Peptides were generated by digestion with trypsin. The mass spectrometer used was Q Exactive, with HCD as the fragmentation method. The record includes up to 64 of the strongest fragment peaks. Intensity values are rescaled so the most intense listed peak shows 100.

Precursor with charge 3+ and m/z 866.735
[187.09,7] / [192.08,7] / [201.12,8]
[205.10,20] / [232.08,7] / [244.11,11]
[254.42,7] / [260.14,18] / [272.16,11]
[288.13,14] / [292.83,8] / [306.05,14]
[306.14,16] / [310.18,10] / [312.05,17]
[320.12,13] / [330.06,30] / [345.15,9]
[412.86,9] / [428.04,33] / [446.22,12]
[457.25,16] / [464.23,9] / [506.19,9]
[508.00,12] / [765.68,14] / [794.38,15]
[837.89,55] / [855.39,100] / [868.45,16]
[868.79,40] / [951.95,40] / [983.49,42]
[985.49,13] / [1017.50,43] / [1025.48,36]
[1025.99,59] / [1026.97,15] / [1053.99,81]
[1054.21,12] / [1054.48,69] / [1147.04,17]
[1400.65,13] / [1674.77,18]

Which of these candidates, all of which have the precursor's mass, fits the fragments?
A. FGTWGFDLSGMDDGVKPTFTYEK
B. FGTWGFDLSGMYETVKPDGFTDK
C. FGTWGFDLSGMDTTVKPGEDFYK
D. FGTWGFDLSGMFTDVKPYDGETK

FGTWGFDLSGMDTTVKPGEDFYK (C). Per candidate, the matched b and y ions number 9 for A, 9 for B, 13 for C and 9 for D.

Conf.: very strong
Fragment ions: 187.09 (b2-H2O); 201.12 (internal-LS); 205.10 (b2); 244.11 (internal-WG); 288.13 (b3-H2O); 306.14 (b3); 310.18 (y2); 320.12 (internal-GFD); 457.25 (y3); 794.38 (y14^2); 837.89 (y15^2); 855.39 (y7); 951.95 (y17^2); 983.49 (y8); 1025.48 (y18^2); 1025.99 (y18^2+i); 1053.99 (y19^2); 1147.04 (y20^2); 1674.77 (y15)